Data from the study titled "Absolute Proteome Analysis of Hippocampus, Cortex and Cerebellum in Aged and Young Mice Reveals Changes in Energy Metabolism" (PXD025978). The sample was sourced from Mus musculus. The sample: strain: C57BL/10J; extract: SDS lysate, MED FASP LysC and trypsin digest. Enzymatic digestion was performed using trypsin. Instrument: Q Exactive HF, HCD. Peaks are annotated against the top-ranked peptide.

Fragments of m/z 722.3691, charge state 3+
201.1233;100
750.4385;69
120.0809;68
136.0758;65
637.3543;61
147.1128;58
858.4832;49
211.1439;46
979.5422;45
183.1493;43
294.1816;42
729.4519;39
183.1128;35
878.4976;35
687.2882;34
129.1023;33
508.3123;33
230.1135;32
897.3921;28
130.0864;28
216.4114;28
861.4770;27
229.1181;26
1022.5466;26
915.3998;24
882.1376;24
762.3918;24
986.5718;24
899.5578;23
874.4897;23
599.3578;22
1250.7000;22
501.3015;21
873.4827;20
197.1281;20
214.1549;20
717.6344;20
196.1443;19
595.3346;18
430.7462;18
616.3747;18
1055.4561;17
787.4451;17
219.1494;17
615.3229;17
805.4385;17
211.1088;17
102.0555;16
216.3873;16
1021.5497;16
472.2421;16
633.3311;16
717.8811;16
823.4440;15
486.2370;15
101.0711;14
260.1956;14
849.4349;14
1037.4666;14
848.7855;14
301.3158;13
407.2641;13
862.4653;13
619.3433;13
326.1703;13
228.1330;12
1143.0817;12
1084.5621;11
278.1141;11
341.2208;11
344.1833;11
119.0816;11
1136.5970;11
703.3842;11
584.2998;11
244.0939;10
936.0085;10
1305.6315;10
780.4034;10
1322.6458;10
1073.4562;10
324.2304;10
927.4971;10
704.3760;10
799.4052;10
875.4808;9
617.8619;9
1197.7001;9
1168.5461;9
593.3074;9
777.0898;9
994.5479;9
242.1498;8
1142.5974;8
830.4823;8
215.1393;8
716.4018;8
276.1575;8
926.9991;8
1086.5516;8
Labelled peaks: [(147.1128, "y1+"), (294.1816, "y2+"), (407.2641, "y3+"), (508.3123, "y4+"), (637.3543, "y5+"), (750.4385, "y6+"), (878.4976, "y7+"), (979.5422, "y8+"), (1250.7000, "y11+"), (229.1181, "b2+"), (633.3311, "b5+"), (780.4034, "b6+"), (915.3998, "b7+"), (129.1023, "y1-H2O+"), (130.0864, "y1-NH3+"), (619.3433, "y5-H2O+"), (861.4770, "y7-NH3+"), (430.7462, "y7-H2O++"), (211.1088, "b2-H2O+"), (615.3229, "b5-H2O+"), (762.3918, "b6-H2O+"), (897.3921, "b7-H2O+"), (1055.4561, "b9-H2O+"), (1168.5461, "b10-H2O+"), (102.0555, "a1+"), (201.1233, "a2+"), (197.1281, "internal LT-H2O"), (214.1549, "internal QI-CO"), (215.1393, "internal LT"), (230.1135, "internal TQ"), (242.1498, "internal QI"), (326.1703, "internal IET-H2O"), (344.1833, "internal IET"), (472.2421, "internal TQIE"), (101.0711, "Imm-Q"), (120.0809, "Imm-F")]
Peptide call: EVFTRFC(+31.99)TGLTQIETLFK
Match probability: 0.90
Chemical formula: C98H153N23O30S; Calculated monoisotopic mass: 2164.0874 Da; Backbone bonds with an ion: 12 of 17; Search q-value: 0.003; Organism: Mus musculus; Observed mass: 2164.085 Da; Residues whose order the peaks leave open: E1-V2, F3-R5, T8-L10